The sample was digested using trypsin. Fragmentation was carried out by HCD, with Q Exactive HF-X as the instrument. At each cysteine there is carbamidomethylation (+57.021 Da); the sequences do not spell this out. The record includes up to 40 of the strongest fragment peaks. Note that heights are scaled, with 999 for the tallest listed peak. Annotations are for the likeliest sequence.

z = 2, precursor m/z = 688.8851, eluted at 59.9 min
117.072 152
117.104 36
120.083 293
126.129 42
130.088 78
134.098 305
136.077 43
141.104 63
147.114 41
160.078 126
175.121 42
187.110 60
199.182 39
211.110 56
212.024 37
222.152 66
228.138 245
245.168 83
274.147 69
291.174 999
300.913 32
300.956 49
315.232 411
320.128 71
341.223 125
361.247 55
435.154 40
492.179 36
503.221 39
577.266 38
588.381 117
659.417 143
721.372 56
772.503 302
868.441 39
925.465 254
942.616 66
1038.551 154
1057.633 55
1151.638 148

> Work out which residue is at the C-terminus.
K, that is, lysine.

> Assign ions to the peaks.
y8+: 772.503
imm(F): 120.083
internal GGI: 228.138
y7+: 659.417
y6+: 588.381
y1-NH3+: 130.088
b3+: 320.128
y10+: 942.616
y11+: 1057.633
y3+: 361.247
y1+: 147.114
b4+: 435.154
b5+: 492.179

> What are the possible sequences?
- DGFDGILAGGITLK (99%)

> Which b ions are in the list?
b3, b4 and b5.

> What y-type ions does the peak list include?
y1, y3, y6, y7, y8, y10 and y11.

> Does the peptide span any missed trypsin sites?
None were missed.